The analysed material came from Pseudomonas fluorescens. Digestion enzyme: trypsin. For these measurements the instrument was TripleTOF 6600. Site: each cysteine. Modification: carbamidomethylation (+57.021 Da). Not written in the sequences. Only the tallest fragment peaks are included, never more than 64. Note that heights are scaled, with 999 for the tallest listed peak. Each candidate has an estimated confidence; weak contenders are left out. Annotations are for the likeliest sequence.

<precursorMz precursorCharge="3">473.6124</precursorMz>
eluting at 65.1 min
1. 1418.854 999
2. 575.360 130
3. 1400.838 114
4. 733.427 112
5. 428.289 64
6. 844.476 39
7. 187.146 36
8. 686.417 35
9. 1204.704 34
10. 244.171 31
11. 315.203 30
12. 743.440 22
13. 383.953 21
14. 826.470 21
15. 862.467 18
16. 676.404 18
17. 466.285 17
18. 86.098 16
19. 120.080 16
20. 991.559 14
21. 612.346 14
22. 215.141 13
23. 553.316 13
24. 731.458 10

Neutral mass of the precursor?
It comes to 1417.815 Da, via (m/z − 1.00728) × 3.

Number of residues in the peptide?
The peptide has 13 residues.

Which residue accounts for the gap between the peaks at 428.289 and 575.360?
Between the peaks lies a gap of 147.071, matching phenylalanine (F), for which the residue mass is 147.068.

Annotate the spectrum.
575.360 -> y5, 733.427 -> y7, 428.289 -> y4, 844.476 -> b8, 187.146 -> a2, 686.417 -> b6, 1204.704 -> y11, 244.171 -> y2, 315.203 -> y3, 743.440 -> b7, 826.470 -> b8-H2O, 862.467 -> y8, 676.404 -> y6, 86.098 -> imm L/I, 120.080 -> imm F, 991.559 -> b9, 215.141 -> b2

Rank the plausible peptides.
1. TLKTIEGTFIAPK (near certain, 99%)

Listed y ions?
y2, y3, y4, y5, y6, y7, y8 and y11.

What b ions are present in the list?
b2, b6, b7, b8 and b9.

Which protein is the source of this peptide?
6,7-dimethyl-8-ribityllumazine synthase (ribH, A0A5E6WGN6), residues 2 to 14 (shared; other genes: 2).